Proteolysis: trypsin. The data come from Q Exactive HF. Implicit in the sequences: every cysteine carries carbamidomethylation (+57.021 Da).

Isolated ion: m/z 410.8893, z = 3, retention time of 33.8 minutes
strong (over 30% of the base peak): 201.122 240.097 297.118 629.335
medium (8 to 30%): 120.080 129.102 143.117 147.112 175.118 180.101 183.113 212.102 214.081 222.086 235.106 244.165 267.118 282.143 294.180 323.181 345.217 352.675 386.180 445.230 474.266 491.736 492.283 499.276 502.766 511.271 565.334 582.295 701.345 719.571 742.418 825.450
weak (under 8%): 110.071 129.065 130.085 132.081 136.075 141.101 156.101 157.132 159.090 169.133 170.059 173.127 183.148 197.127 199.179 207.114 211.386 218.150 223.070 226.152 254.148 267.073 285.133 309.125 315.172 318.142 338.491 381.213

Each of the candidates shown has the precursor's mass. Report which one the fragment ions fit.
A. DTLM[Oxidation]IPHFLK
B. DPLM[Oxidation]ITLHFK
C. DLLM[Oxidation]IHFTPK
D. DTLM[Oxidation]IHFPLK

The answer is C, DLLM[Oxidation]IHFTPK.

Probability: 99%
Peaks accounted for:
201.122  a2
629.335  y5
120.080  imm F
742.418  y6
345.217  y3
244.165  y2
492.283  y4
511.271  int. LM[Oxidation]IH
474.266  y4-H2O
445.230  y7 2+
129.102  y1-H2O
386.180  int. HFT
147.112  y1
315.172  y5 2+
130.085  y1-NH3
226.152  y2-H2O
110.071  imm H